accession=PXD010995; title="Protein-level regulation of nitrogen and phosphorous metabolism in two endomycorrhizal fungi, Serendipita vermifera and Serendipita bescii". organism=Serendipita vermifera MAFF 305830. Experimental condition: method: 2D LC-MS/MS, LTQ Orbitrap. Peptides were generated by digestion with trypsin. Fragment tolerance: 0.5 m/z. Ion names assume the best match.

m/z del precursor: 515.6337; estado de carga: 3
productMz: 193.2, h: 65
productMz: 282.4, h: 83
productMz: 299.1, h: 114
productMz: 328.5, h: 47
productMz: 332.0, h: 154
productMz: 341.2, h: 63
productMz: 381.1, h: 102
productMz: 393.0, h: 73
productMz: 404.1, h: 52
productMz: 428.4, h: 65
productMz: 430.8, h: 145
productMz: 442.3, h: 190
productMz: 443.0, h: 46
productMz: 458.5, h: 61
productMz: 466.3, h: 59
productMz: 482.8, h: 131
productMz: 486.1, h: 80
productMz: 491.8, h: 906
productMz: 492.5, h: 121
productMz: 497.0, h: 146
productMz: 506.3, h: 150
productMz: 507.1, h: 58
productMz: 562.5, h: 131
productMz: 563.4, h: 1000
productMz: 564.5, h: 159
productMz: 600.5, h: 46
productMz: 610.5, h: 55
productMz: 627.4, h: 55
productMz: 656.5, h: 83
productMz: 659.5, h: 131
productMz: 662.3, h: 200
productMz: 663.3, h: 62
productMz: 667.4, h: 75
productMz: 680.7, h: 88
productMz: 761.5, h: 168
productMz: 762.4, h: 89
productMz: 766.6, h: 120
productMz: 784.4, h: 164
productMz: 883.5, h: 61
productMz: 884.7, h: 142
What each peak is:
466.3	y3
563.4	y4
282.4	y4++
662.3	y5
332.0	y5++
761.5	y6
430.8	y7++
428.4	b5
784.4	b9
393.0	b9++
883.5	b10
442.3	b10++
491.8	b11++
667.4	b8-H2O
482.8	b11-H2O++
564.5	y4 M+1
663.3	y5 M+1
762.4	y6 M+1
Likeliest peptide: LAAATGSIVVVPQYR, 0.99
Modified residues: none
Formula: C70H117N19O20
Share of listed intensity explained: 66%
From protein: Carboxylesterase type B domain-containing protein (M408DRAFT_14228, A0A0C3BPZ3)
Residues: 170-184
Organism: Serendipita vermifera
Residues the ladder does not order: L1-T5, G6-I8, Q13-R15